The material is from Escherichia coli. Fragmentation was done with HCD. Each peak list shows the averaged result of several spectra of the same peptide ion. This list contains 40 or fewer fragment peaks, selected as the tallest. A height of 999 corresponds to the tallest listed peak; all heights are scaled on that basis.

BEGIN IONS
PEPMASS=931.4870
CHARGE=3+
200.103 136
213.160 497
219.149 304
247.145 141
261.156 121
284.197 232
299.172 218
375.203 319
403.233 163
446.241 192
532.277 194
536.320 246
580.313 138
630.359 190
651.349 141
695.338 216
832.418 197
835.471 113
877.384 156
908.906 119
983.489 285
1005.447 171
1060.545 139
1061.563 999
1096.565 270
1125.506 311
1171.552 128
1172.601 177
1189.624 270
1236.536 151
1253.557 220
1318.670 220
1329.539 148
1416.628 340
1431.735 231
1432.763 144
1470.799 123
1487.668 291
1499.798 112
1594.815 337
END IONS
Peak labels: [(1432.763, "y11"), (213.160, "b2"), (284.197, "b3"), (1172.601, "y9-H2O"), (651.349, "y10-H2O 2+")]
Possible identities:
  VIASTQPAQTTVYLEQPEAIDYK[Propionamide]R 0.60
  something unlisted 0.40